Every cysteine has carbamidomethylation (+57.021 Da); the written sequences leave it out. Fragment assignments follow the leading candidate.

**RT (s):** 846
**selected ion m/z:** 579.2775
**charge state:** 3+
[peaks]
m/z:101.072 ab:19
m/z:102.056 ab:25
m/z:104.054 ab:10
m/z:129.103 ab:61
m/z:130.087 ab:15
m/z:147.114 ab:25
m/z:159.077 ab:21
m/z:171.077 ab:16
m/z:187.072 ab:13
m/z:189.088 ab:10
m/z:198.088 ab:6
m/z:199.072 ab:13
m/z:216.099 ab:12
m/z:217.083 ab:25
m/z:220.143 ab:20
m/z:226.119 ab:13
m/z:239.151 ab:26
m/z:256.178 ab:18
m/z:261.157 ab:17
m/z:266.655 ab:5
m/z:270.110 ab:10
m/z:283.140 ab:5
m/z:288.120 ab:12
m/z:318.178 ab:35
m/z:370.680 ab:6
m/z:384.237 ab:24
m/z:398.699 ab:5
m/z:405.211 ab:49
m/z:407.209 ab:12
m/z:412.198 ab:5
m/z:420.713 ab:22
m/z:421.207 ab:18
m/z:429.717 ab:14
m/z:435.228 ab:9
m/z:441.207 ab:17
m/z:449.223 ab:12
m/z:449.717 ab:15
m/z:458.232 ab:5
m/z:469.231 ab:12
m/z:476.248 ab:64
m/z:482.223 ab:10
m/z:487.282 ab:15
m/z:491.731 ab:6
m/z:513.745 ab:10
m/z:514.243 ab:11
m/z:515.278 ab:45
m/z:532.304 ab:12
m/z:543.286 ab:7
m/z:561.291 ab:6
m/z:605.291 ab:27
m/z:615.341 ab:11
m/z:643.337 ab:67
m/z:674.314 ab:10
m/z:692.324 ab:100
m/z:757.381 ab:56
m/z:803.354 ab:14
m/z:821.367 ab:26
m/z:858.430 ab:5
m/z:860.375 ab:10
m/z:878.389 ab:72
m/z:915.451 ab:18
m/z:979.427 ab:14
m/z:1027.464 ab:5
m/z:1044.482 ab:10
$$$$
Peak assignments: y(1) 147.114 | y(2) 261.157 | y(3) 318.178 | y(4) 405.211 | y(5) 476.248 | y(6) 605.291 | y(7) 692.324 | y(8) 821.367 | y(9) 878.389 | b(2) 256.178 | b(3) 384.237 | b(4) 515.278 | b(5) 643.337 | b(6) 757.381 | b(7) 858.430 | b(7)(2+) 429.717 | b(8) 915.451 | b(8)(2+) 458.232 | y(1)-H2O 129.103 | y(1)-NH3 130.087 | y(7)-H2O 674.314 | y(8)-H2O 803.354 | y(9)-H2O 860.375 | b(2)-NH3 239.151 | b(6)-NH3(2+) 370.680 | b(7)-H2O(2+) 420.713 | b(7)-NH3(2+) 421.207 | b(8)-H2O(2+) 449.223 | b(8)-NH3(2+) 449.717 | b(9)-NH3 1027.464 | b(9)-H2O(2+) 513.745 | a(4) 487.282 | a(5) 615.341 | int. TG 159.077 | int. GE 187.072 | int. ES-CO 189.088 | int. NT-H2O 198.088 | int. ES-H2O 199.072 | int. NT 216.099 | int. ES 217.083 | int. TGE-H2O 270.110 | int. TGE 288.120 | imm. Q 101.072 | imm. E 102.056 | imm. M 104.054 | b(9)-H2O(2+) isotope 514.243
Candidate sequences:
1. VRQMQNTGESEASGNK	99%
Modified residues: none | Calculated mass: 1734.7955 Da | Precursor error: +8.7 ppm | Bonds covered: 14 of 15 | Protein match: Interferon-induced protein with tetratricopeptide repeats 3 (IFIT3, O14879) | Position in protein: 289-304 | Organism: Homo sapiens

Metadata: The sample derives from Homo sapiens. Experimental condition: method: Q Exactive, LC-MS/MS. Digested with trypsin. Tandem mass spectra were obtained by HCD.